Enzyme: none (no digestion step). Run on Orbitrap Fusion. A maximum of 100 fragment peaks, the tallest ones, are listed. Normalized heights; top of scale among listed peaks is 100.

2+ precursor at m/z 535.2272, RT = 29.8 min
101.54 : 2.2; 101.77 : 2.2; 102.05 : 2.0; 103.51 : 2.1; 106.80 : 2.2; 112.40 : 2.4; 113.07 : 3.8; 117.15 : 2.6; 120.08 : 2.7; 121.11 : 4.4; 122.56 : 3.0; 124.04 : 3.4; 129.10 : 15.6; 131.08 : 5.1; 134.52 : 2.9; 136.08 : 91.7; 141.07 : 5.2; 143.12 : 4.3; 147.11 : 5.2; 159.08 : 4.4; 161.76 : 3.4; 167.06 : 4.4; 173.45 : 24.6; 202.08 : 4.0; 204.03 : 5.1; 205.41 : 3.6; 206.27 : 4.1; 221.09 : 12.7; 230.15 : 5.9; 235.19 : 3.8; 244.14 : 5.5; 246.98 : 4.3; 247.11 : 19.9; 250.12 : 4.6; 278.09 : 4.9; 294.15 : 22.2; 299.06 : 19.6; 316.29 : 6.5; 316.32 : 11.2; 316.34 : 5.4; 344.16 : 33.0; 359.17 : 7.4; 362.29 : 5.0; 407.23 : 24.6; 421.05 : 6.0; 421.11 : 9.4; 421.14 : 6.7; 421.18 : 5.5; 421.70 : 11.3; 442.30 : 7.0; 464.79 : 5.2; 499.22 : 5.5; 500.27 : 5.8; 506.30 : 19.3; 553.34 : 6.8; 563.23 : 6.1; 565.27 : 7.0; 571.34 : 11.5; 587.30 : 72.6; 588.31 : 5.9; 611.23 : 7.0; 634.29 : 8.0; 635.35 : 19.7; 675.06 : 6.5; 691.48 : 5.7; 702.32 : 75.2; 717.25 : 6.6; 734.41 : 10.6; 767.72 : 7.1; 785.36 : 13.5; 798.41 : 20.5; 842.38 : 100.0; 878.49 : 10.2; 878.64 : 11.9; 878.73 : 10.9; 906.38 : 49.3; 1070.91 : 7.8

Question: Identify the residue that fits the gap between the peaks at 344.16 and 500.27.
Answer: It works out to 156.11, which fits arginine (R) (residue mass 156.10).

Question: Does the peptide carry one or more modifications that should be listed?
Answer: Yes, the following: oxidation on M3.

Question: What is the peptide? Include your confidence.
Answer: YGM(+15.99)DSRPPM - 99%

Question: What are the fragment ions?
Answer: 136.08 is imm(Y); 221.09 is b2; 247.11 is y2; 294.15 is y5(2+); 344.16 is y3; 359.17 is int. DSR; 500.27 is y4; 587.30 is y5; 702.32 is y6; 785.36 is y7-64; 842.38 is y8-64; 906.38 is y8

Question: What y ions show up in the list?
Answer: y2, y3, y4, y5, y6 and y8.

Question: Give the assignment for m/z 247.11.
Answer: m/z 247.11, ion y2, the last 2 residues (PM), charge 1+.

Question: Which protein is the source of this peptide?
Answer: Dual specificity mitogen-activated protein kinase kinase 1 (MAP2K1, Q02750), residues 300 to 308.

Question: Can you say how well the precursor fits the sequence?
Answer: m/z (calc) = 535.2257; error = +2.8 ppm.